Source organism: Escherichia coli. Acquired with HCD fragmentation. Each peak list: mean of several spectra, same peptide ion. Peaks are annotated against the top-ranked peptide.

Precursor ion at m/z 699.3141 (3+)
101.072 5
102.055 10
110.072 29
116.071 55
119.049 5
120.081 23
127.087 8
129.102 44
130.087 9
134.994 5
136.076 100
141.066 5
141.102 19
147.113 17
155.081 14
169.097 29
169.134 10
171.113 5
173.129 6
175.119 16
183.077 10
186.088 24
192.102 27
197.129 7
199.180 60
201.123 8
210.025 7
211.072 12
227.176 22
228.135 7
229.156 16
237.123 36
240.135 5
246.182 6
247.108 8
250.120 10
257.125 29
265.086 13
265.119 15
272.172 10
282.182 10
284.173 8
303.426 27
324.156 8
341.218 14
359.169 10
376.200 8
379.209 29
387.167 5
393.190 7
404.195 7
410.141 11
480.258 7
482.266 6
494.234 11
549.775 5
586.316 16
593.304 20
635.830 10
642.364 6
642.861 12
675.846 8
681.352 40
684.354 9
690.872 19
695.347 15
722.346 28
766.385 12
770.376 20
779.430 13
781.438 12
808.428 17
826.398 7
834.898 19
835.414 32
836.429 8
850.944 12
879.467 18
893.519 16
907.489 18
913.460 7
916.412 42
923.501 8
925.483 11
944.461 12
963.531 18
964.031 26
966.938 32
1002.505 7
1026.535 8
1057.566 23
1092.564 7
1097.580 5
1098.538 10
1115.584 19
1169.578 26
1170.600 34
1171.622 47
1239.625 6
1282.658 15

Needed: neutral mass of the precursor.
M = (m/z − 1.00728) × 3 = 2094.920 Da.

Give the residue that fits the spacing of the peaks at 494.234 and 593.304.
The separation is 99.070, consistent with valine (V) at residue mass 99.068.

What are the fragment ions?
- y1, 175.12
- y3, 379.21
- y4, 494.23
- y5, 593.30
- y6, 722.35
- y8, 963.53
- y8++, 482.27
- y9, 1092.56
- y10, 1239.63
- y11++, 684.35
- y13++, 770.38
- y14++, 834.90
- y15++, 916.41
- y16++, 966.94
- b2, 265.12
- y11-NH3++, 675.85
- b2-H2O, 247.11
- b3-H2O, 410.14
- a2, 237.12
- imm. Q, 101.07
- imm. E, 102.06
- imm. F, 120.08
- imm. Y, 136.08

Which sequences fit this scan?
1) YTM[+31.9898]EGDQFEKIEVDFGR - confident, 99%

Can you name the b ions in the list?
b2.